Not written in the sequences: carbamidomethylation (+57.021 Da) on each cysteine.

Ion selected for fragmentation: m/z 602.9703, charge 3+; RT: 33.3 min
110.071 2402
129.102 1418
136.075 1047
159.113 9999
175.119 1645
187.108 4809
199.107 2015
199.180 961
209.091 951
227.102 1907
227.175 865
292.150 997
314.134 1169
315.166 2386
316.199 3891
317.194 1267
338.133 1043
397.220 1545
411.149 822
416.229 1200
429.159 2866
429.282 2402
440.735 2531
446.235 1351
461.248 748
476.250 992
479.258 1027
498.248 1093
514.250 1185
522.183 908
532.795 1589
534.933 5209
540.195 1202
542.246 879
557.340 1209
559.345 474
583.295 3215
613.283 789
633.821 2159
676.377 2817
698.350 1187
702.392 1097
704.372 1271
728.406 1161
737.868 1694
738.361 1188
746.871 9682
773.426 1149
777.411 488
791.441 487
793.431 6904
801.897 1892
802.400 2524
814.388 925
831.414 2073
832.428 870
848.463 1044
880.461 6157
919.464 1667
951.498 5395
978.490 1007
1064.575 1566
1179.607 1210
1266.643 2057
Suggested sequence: SVQPESDLASPIHEAAR
Est. probability: 99%
Modified residues: none
Theoretical neutral mass: 1805.8908 Da
Share of listed intensity explained: 68%
Source protein: Ankyrin repeat and SOCS box protein 9 (ASB9, Q96DX5)
Location: 127-143
Species: Homo sapiens
Precursor neutral mass: 1805.889 Da
Order not fixed by the main ion series: S1-V2, P11-I12
Peaks accounted for: 159.113: a2+; 746.871: y14++; 793.431: y7+; 880.461: y8+; 951.498: y9+; 187.108: b2+; 583.295: y5+; 429.159: internal-PESD; 440.735: y8++; 802.400: y15-H2O++ isotope; 110.071: imm H; 315.166: b3+; 633.821: y12++; 1266.643: y12+; 199.107: internal-PE-CO; 227.102: internal-PE; 801.897: y15-H2O++; 737.868: y14-H2O++; 175.119: y1+; 532.795: y10++; 1064.575: y10+; 397.220: y7++; 446.235: y4+; 317.194: y3+; 1179.607: y11+; 738.361: y14-NH3++; 698.350: y13++; 314.134: internal-PES; 498.248: y14+++; 292.150: y5++; 476.250: y9++; 209.091: internal-PE-H2O; 542.246: internal-PESDL; 613.283: internal-PESDLA

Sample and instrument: Biological source: Homo sapiens. How were the ions fragmented? By HCD.